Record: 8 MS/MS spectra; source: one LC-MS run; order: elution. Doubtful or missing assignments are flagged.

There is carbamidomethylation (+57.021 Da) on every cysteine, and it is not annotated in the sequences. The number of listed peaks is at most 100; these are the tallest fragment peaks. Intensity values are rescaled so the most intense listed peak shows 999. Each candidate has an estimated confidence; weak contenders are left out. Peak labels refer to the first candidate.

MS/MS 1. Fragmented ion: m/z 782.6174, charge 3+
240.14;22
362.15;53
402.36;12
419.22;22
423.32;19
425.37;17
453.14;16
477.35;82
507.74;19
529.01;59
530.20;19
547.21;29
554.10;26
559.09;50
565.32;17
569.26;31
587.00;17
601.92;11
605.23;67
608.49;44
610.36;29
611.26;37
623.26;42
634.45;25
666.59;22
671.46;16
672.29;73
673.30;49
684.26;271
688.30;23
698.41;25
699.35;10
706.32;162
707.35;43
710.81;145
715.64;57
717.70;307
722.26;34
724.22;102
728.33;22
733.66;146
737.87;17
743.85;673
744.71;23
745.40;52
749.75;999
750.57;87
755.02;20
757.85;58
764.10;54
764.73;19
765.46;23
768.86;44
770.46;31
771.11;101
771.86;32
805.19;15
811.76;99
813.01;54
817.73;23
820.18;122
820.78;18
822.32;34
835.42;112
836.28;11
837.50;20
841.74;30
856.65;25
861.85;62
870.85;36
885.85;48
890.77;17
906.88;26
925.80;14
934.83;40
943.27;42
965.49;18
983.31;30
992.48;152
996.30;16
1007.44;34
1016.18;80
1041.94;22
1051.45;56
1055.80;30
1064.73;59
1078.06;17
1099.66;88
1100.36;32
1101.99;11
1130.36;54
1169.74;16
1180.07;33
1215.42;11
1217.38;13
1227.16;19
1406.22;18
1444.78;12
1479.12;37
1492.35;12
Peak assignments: 362.15 (y3), 477.35 (y4), 605.23 (y5), 706.32 (y6), 1130.36 (y9), 623.26 (y10²⁺), 1007.44 (y16²⁺), 419.22 (b4), 547.21 (b5), 1100.36 (b9), 1215.42 (b10), 608.49 (b10²⁺), 820.18 (b13²⁺), 870.85 (b14²⁺), 934.83 (b15²⁺), 992.48 (b16²⁺), 1099.66 (b18²⁺), 688.30 (y6-H2O), 722.26 (y12-H3PO4²⁺), 1016.18 (y17-H3PO4²⁺), 559.09 (b10-H3PO4²⁺), 885.85 (b15-H3PO4²⁺), 943.27 (b16-H3PO4²⁺), 771.11 (y12²⁺ or b13-H3PO4²⁺), 835.42 (y7 or y13²⁺), 749.75 (parent-H3PO4³⁺), 707.35 (y6 isotope)
Leading candidate: TDDSQEKT[+79.9663]DDS[+79.9663]QETQDSQK picked at isotope +1
Chance of being right: 85%
Runners-up: TDDS[+79.9663]QEKTDDS[+79.9663]QETQDSQK picked at isotope +1, 15%
Too few site-determining ions to place the modification firmly.

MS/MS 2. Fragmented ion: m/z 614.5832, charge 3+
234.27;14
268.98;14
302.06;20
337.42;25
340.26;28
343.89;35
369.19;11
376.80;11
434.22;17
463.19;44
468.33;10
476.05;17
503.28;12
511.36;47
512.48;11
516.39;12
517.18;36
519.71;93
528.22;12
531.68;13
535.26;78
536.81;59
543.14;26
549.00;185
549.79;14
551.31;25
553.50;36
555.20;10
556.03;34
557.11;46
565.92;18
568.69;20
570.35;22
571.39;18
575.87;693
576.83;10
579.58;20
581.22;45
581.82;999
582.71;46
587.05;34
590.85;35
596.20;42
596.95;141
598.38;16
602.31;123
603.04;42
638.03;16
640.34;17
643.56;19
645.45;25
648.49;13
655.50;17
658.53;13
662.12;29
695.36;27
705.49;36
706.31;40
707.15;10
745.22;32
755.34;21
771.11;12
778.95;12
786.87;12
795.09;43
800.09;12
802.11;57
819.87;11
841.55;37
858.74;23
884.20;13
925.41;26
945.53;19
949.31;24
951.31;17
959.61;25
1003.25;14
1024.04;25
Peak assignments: 535.26 (y5), 705.49 (y7), 553.50 (y11²⁺), 596.95 (y12²⁺), 568.69 (b11²⁺), 519.71 (b11-H3PO4²⁺), 755.34 (b16-H3PO4²⁺), 581.82 (parent-H3PO4³⁺)
Leading candidate: GT[+79.9663]GGS[+79.9663]ESSKANGLTAESK picked at isotope +1
Chance of being right: 55%
Runners-up: GT[+79.9663]GGSES[+79.9663]SKANGLTAESK picked at isotope +1, 20%; GTGGS[+79.9663]ES[+79.9663]SKANGLTAESK picked at isotope +1, 5%; GT[+79.9663]GGS[+79.9663]ESSKAN[+0.9840]GLTAESK, 5%

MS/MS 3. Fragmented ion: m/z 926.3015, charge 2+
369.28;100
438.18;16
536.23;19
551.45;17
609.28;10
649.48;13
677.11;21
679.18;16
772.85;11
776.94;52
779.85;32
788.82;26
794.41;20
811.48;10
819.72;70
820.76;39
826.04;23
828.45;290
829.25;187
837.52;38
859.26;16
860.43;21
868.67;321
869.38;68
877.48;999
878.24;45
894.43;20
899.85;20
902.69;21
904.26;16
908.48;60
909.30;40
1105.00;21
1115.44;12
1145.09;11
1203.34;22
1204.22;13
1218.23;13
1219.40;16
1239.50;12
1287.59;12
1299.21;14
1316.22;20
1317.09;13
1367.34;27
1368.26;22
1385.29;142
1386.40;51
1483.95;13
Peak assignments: 369.28 (y3), 536.23 (y4), 826.04 (y13²⁺), 869.38 (y14²⁺), 1203.34 (b10), 1316.22 (b11), 438.18 (y4-H3PO4), 1115.44 (y9-H3PO4), 776.94 (y13-H3PO4²⁺), 860.43 (y14-H2O²⁺), 1385.29 (b12-H3PO4), 877.48 (parent-H3PO4²⁺), 1204.22 (b10 isotope), 1317.09 (b11 isotope), 1386.40 (b12-H3PO4 isotope)
Leading candidate: NSGHQDS[+79.9663]DS[+79.9663]DLS[+79.9663]PPR
Chance of being right: 75%
Runners-up: nothing close

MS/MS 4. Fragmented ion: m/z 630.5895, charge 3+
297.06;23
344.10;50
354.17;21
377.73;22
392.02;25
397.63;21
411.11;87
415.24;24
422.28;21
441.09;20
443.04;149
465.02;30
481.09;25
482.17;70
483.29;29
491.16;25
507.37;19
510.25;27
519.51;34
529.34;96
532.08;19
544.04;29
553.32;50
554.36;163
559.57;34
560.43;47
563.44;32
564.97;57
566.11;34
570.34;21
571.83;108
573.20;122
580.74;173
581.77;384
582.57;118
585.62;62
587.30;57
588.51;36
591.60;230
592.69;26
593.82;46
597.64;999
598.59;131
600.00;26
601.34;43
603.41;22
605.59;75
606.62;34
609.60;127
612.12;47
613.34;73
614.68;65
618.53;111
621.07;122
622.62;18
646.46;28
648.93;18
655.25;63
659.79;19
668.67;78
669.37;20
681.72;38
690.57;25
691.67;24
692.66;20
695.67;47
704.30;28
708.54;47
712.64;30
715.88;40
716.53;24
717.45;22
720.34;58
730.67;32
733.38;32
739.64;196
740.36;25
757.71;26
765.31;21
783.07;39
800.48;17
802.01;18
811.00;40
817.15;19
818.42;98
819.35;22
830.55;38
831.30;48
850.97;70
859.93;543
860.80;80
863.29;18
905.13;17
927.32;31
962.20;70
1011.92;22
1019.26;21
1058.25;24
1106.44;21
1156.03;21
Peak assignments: 411.11 (y3), 482.17 (y4), 553.32 (y5), 831.30 (y7), 1019.26 (y9), 1106.44 (y10), 618.53 (y11²⁺), 859.93 (y15²⁺), 927.32 (b9), 739.64 (b14²⁺), 733.38 (y7-H3PO4), 415.24 (b9-H3PO4²⁺), 655.25 (b13-H3PO4²⁺), 609.60 (y11-H2O²⁺ or y11-NH3²⁺), 597.64 (parent-H3PO4³⁺), 483.29 (y4 isotope)
Leading candidate: AVS[+79.9663]KTSESGMDYAAS[+79.9663]PK picked at isotope +1
Chance of being right: 45%
Runners-up: AVSKT[+79.9663]SESGMDYAAS[+79.9663]PK picked at isotope +1, 20%; AVSKTS[+79.9663]ESGMDYAAS[+79.9663]PK picked at isotope +1, 20%; AVSKTSES[+79.9663]GMDYAAS[+79.9663]PK picked at isotope +1, 10%
Too few site-determining ions to place the modification firmly.

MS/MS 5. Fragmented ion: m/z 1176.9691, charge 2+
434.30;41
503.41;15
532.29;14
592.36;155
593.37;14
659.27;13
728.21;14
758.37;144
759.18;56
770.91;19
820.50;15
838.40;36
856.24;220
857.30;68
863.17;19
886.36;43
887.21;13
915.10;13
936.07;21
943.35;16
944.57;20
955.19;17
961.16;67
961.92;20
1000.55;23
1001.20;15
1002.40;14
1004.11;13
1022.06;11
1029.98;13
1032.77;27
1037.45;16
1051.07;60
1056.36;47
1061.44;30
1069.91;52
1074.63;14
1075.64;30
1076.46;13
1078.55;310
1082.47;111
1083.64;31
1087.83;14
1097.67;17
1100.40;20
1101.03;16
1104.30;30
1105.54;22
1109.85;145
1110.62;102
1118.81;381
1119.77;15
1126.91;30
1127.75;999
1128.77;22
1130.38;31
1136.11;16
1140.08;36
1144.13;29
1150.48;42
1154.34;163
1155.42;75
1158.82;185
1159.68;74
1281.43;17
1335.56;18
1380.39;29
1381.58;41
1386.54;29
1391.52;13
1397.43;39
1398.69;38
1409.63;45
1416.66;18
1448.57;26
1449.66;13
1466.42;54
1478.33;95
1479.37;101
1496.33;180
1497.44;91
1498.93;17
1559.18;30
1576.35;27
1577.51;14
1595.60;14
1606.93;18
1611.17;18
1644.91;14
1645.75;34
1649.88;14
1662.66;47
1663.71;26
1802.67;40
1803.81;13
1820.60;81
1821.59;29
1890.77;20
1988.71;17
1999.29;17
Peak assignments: 856.24 (y6), 1409.63 (y12), 1466.42 (y13), 1820.60 (y16), 1051.07 (y18²⁺), 886.36 (b7), 1397.43 (b13), 1496.33 (b14), 758.37 (y6-H3PO4), 1082.47 (y9-H3PO4), 1448.57 (y13-H2O), 1802.67 (y16-H2O), 434.30 (b4-H3PO4), 659.27 (b6-H3PO4), 1154.34 (b11-H2O), 1380.39 (b13-NH3), 1398.69 (b14-H3PO4), 1478.33 (b14-H2O), 1479.37 (b14-NH3), 1662.66 (b16-H3PO4), 592.36 (y4 or y10-H3PO4²⁺), 1127.75 (parent-H3PO4²⁺), 887.21 (b7 isotope), 1083.64 (y9-H3PO4 isotope), 1449.66 (y13-H2O isotope), 1663.71 (b16-H3PO4 isotope), 1803.81 (y16-H2O isotope), 1821.59 (y16 isotope)
Leading candidate: NHLS[+79.9663]PQEGGATPQVPS[+79.9663]PCCR picked at isotope +1
Chance of being right: 99%
Runners-up: nothing close

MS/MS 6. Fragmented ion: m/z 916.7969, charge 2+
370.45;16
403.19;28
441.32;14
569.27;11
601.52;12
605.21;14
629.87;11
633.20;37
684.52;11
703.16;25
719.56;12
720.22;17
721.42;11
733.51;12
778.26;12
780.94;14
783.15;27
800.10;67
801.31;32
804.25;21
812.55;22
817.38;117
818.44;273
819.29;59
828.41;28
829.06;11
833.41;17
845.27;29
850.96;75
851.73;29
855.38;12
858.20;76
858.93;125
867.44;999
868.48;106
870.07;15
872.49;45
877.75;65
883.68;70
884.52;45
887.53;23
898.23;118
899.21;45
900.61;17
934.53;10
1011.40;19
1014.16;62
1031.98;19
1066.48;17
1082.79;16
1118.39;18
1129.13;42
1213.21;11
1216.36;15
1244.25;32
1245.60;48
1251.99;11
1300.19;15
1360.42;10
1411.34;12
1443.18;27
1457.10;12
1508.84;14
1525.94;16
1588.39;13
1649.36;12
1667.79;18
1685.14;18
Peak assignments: 633.20 (y5), 1129.13 (y9), 1244.25 (y10), 872.49 (y14²⁺), 703.16 (b6), 1443.18 (b12), 783.15 (y6-NH3), 817.38 (y7-H3PO4), 898.23 (y7-NH3), 867.44 (parent-H3PO4²⁺)
Leading candidate: SSMS[+79.9663]DDDVDS[+79.9663]EDELK picked at isotope +1
Chance of being right: 45%
Runners-up: SS[+79.9663]MSDDDVDS[+79.9663]EDELK picked at isotope +1, 30%; S[+79.9663]SMSDDDVDS[+79.9663]EDELK picked at isotope +1, 10%
Too few site-determining ions to place the modification firmly.

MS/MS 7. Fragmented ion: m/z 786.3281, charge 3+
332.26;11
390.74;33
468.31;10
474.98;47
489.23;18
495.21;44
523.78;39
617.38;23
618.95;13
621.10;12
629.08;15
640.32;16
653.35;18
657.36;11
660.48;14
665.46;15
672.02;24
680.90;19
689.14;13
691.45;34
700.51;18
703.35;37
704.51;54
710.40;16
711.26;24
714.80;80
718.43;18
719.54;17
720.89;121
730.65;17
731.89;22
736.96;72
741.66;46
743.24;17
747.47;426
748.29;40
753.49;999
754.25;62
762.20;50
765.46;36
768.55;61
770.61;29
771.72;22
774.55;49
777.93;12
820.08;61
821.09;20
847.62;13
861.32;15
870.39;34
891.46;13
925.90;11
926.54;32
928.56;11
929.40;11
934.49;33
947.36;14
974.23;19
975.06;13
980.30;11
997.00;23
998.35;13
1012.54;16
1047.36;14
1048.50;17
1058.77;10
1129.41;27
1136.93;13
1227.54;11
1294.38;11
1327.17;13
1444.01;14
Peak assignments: 711.26 (y7), 523.78 (y10²⁺), 714.80 (y13²⁺), 820.08 (y15²⁺), 870.39 (y16²⁺), 934.49 (y17²⁺), 617.38 (b5), 390.74 (y8-H3PO4²⁺), 474.98 (y10-H3PO4²⁺), 774.55 (b14-H3PO4²⁺), 753.49 (parent-H3PO4³⁺)
Leading candidate: FPEDQTPITNS[+79.9663]PAS[+79.9663]AGDHVGR picked at isotope +1
Chance of being right: 80%
Runners-up: FPEDQTPIT[+79.9663]NSPAS[+79.9663]AGDHVGR picked at isotope +1, 15%
Too few site-determining ions to place the modification firmly.

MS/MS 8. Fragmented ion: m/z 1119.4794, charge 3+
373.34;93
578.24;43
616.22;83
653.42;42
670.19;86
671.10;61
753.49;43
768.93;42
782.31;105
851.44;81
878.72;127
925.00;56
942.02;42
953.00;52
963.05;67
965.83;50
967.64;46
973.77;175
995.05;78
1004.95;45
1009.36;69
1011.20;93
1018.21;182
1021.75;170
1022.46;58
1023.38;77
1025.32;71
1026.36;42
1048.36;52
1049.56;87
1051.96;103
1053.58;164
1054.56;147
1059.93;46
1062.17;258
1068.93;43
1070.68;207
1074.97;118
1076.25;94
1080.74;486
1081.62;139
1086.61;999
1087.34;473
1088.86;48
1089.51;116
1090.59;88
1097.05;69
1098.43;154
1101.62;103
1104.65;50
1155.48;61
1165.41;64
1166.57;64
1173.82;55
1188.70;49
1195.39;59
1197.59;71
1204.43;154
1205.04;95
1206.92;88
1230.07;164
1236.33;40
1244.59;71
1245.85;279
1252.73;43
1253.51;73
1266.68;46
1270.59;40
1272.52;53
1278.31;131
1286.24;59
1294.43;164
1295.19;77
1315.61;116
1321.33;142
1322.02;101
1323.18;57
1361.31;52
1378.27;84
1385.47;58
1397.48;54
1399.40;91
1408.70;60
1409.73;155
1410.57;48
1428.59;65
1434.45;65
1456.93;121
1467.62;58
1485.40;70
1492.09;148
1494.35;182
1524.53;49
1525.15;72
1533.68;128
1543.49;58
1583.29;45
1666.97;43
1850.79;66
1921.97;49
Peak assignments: 851.44 (y7), 1321.33 (y11), 1434.45 (y12), 973.77 (y17²⁺), 1165.41 (y21²⁺), 1230.07 (y22²⁺), 1278.31 (y23²⁺), 1322.02 (y24²⁺), 616.22 (b5), 1409.73 (b13), 1921.97 (b18), 1018.21 (b19²⁺), 1188.70 (b22²⁺), 1456.93 (b26²⁺), 653.42 (y6-NH3), 753.49 (y7-H3PO4), 1049.56 (y9-H2O), 925.00 (y17-H3PO4²⁺), 1204.43 (b23-H3PO4²⁺), 1294.43 (b24-H3PO4²⁺), 1533.68 (b28-H2O²⁺), 373.34 (y3 or b3), 670.19 (y6 or b12²⁺), 1101.62 (y20²⁺ or b20²⁺), 1492.09 (y27²⁺ or b27²⁺), 1086.61 (parent-H3PO4³⁺), 1410.57 (b13 isotope)
Leading candidate: VSWENPSPEKPSAPESAQLS[+79.9663]SSET[+79.9663]PEATPR picked at isotope +1
Chance of being right: 35%
Runners-up: VSWENPSPEKPSAPESAQLSSS[+79.9663]ET[+79.9663]PEATPR picked at isotope +1, 35%; VSWENPSPEKPSAPESAQLSS[+79.9663]SET[+79.9663]PEATPR picked at isotope +1, 20%
Too few site-determining ions to place the modification firmly.

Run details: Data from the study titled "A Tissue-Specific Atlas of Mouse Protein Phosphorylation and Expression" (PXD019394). Organism(s): Mus musculus. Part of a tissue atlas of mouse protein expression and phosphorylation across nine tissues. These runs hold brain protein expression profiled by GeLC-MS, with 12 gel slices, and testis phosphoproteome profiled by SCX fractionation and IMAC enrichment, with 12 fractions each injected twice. Conditions of this sample: run type: fraction series; material: testis; extract: phosphopeptides, SCX-IMAC enrichment; fraction: 5. Proteins were digested with trypsin. Spectra from LTQ Orbitrap, fragmentation method CID. Fragment m/z values are accurate only to about 0.5.